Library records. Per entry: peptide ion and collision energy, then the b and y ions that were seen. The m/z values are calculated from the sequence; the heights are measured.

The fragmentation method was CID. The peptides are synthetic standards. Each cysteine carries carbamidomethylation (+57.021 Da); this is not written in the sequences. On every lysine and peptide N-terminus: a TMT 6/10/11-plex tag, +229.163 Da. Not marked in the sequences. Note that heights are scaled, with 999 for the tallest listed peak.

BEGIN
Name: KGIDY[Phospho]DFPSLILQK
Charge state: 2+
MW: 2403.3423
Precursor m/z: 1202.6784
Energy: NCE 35
376.276 [130] <y1>
504.334 [120] <y2>
587.428 [180] <b1>
617.418 [220] <y3>
644.450 [70] <b2>
645.387 [10] <y9(2+)>
689.346 [20] <b7(2+)>
730.502 [100] <y4>
737.873 [10] <b8(2+)>
757.534 [130] <b3>
781.389 [10] <b9(2+)>
824.415 [10] <y11(2+)>
837.931 [20] <b10(2+)>
843.586 [60] <y5>
872.561 [659] <b4>
894.473 [60] <b11(2+)>
930.619 [40] <y6>
951.015 [30] <b12(2+)>
1015.044 [60] <b13(2+)>
1027.671 [310] <y7>
1115.590 [130] <b5>
1174.740 [999] <y8>
1230.617 [749] <b6>
1289.767 [50] <y9>
1377.686 [160] <b7>
1474.738 [20] <b8>
1532.796 [320] <y10>
1561.770 [10] <b9>
1647.823 [60] <y11>
1674.854 [20] <b10>
1760.907 [20] <y12>
1787.938 [130] <b11>
1817.929 [130] <y13>
1901.023 [60] <b12>
END

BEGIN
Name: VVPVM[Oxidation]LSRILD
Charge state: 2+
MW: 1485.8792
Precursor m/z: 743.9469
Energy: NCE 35
329.239 [375] <b1>
428.307 [624] <b2>
620.886 [125] <b9(2+)>
677.428 [999] <b10(2+)>
716.430 [125] <y6>
1059.587 [500] <y9>
1158.655 [125] <y10>
END

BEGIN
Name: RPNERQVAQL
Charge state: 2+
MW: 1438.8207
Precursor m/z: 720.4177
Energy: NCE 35
386.271 [288] <b1>
441.759 [77] <b5(2+)>
483.324 [38] <b2>
505.788 [96] <b6(2+)>
555.323 [96] <b7(2+)>
558.325 [38] <y5>
590.841 [269] <b8(2+)>
597.367 [192] <b3>
654.870 [999] <b9(2+)>
714.426 [288] <y6>
726.410 [96] <b4>
843.468 [58] <y7>
882.511 [77] <b5>
1054.564 [788] <y9>
END

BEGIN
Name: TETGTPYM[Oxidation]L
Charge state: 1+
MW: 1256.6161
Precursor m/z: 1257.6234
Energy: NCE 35
460.260 [100] <b2>
539.253 [70] <y4>
561.308 [120] <b3>
618.330 [140] <b4>
640.301 [10] <y5>
719.377 [999] <b5>
798.370 [40] <y7>
816.430 [10] <b6>
927.413 [20] <y8>
979.493 [390] <b7>
1126.529 [330] <b8>
END

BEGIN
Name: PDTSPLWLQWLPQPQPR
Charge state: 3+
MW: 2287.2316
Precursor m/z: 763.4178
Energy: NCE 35
272.172 [40] <y2>
361.701 [50] <y6(2+)>
418.243 [10] <y7(2+)>
442.250 [20] <b2>
497.283 [190] <y4>
511.283 [20] <y8(2+)>
543.298 [30] <b3>
575.312 [30] <y9(2+)>
625.342 [30] <y5>
630.330 [60] <b4>
631.854 [40] <y10(2+)>
722.394 [849] <y6>
724.893 [130] <y11(2+)>
727.382 [999] <b5>
781.436 [20] <y12(2+)>
829.962 [20] <y13(2+)>
835.478 [120] <y7>
840.466 [110] <b6>
924.002 [10] <y15(2+)>
981.515 [10] <y16(2+)>
1021.558 [100] <y8>
1026.546 [120] <b7>
1139.630 [60] <b8>
1149.616 [30] <y9>
1267.688 [80] <b9>
1453.768 [10] <b10>
1566.852 [50] <b11>
END

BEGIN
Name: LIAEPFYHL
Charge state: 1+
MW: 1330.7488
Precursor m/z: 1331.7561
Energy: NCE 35
432.224 [10] <y3>
456.338 [150] <b2>
527.375 [190] <b3>
579.293 [10] <y4>
656.418 [999] <b4>
676.345 [310] <y5>
753.471 [80] <b5>
805.388 [30] <y6>
876.425 [150] <y7>
900.539 [390] <b6>
989.509 [150] <y8>
1063.603 [969] <b7>
1200.661 [949] <b8>
END

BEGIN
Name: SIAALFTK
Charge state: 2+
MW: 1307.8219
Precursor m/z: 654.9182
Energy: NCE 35
317.202 [350] <b1>
376.276 [330] <y1>
430.286 [410] <b2>
477.323 [539] <y2>
501.323 [599] <b3>
572.361 [799] <b4>
624.392 [999] <y3>
685.445 [619] <b5>
737.476 [569] <y4>
808.513 [559] <y5>
832.513 [350] <b6>
879.550 [659] <y6>
933.561 [180] <b7>
992.634 [260] <y7>
END

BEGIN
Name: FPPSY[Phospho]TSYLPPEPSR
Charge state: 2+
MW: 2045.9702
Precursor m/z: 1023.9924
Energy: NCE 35
359.204 [100] <y3>
377.239 [390] <b1>
474.291 [50] <b2>
488.246 [10] <y4>
523.269 [50] <y9(2+)>
571.344 [20] <b3>
573.793 [10] <y10(2+)>
585.299 [40] <y5>
658.376 [50] <b4>
682.352 [999] <y6>
695.308 [30] <y11(2+)>
738.824 [30] <y12(2+)>
787.350 [40] <y13(2+)>
795.436 [150] <y7>
835.877 [260] <y14(2+)>
901.406 [50] <b5>
958.499 [140] <y8>
1002.453 [400] <b6>
1045.531 [30] <y9>
1089.486 [20] <b7>
1146.579 [50] <y10>
1252.549 [80] <b8>
1365.633 [689] <b9>
1389.609 [20] <y11>
1462.686 [20] <b10>
1476.641 [70] <y12>
1573.693 [100] <y13>
1670.746 [769] <y14>
1688.781 [80] <b12>
1872.866 [50] <b14>
END

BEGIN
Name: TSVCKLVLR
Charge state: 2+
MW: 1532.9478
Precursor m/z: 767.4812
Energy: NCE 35
288.203 [64] <y2>
331.218 [145] <b1>
387.271 [81] <y3>
418.250 [161] <b2>
500.355 [81] <y4>
509.326 [64] <y6(2+)>
517.318 [226] <b3>
517.807 [64] <b5(2+)>
558.860 [32] <y7(2+)>
574.349 [451] <b6(2+)>
602.376 [226] <y8(2+)>
623.883 [999] <b7(2+)>
677.349 [64] <b4>
680.425 [951] <b8(2+)>
857.613 [32] <y5>
1017.644 [306] <y6>
1034.607 [64] <b5>
1116.712 [161] <y7>
1147.691 [97] <b6>
1203.745 [467] <y8>
1246.759 [274] <b7>
1359.843 [709] <b8>
END

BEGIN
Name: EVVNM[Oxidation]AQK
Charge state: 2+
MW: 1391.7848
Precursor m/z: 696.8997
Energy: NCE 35
359.213 [834] <b1>
376.276 [933] <y1>
418.729 [22] <y5(2+)>
458.281 [999] <b2>
468.263 [55] <y6(2+)>
504.334 [362] <y2>
517.797 [33] <y7(2+)>
557.350 [922] <b3>
575.371 [538] <y3>
671.393 [549] <b4>
722.407 [77] <y4>
818.428 [230] <b5>
836.450 [626] <y5>
889.465 [307] <b6>
935.518 [560] <y6>
1017.524 [340] <b7>
1034.587 [472] <y7>
END